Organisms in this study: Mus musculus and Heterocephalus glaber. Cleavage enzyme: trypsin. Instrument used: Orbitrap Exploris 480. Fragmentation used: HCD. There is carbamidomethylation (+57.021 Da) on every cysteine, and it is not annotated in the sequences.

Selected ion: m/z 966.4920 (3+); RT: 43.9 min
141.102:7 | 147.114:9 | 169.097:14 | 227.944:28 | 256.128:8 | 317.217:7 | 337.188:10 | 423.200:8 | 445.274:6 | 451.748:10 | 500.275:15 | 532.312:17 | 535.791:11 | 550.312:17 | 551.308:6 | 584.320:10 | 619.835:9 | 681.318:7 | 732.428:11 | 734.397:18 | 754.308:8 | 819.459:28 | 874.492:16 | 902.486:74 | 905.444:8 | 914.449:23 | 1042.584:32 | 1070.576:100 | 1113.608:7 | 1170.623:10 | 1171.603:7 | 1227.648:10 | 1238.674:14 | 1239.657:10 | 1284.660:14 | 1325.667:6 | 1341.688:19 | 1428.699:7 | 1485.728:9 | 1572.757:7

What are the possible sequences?
RPPAQPSPAPAPASSGSGGGGFFSSLSQAVK
Probability: 0.99

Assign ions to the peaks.
1070.576 [b11], 902.486 [b9], 1042.584 [a11], 819.459 [y8], 914.449 [y20 2+], 1341.688 [y14], 734.397 [b7], 550.312 [b5], 532.312 [y5], 874.492 [a9], 500.275 [b10 2+], 169.097 [PA internal], 1238.674 [b13], 1284.660 [y13], 535.791 [b11 2+], 732.428 [y7], 1170.623 [y11], 337.188 [PAPA internal], 584.320 [b12 2+], 1227.648 [y12], 451.748 [b9 2+], 619.835 [b13 2+], 1485.728 [y16], 147.114 [y1], 905.444 [y20-H2O 2+], 256.128 [SPA internal], 1113.608 [y10], 1428.699 [y15], 1572.757 [y17], 141.102 [PA-CO internal], 317.217 [y3], 445.274 [y4]

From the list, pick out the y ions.
y1, y3, y4, y5, y7, y8, y10, y11, y12, y13, y14, y15, y16, y17 and y20.